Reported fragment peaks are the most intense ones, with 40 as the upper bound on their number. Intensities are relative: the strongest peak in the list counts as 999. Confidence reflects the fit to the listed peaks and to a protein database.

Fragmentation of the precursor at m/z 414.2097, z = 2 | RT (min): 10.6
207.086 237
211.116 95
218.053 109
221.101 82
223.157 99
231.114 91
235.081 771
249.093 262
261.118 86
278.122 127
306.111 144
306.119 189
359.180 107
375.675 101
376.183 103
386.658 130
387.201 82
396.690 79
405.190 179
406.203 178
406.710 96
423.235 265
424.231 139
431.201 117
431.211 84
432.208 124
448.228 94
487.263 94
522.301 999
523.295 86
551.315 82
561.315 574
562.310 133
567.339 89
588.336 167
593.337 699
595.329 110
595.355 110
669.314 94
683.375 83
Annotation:
207.086  a2
235.081  b2
278.122  a3
306.119  b3
405.190  b4
406.203  y3-NH3
423.235  y3
522.301  y4
593.337  y5
Suggested sequence: D[Dehydrated]HAVFTR (fairly high, 85%); anything else (very low, 15%)
Monoisotopic mass: 826.4086 Da
Share of listed intensity explained: 49%
Bond coverage: 3 of 6
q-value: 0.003
Organism: Homo sapiens
Neutral mass: 826.405 Da
Residues the ladder does not order: D1-H2, F5-R7

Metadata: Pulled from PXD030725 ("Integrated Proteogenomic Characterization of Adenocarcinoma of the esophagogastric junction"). The material is from Homo sapiens. Sample conditions: material: esophagogastric junction tissue. Enzyme used for proteolysis: trypsin. The mass spectrometer used for acquisition was autoflex.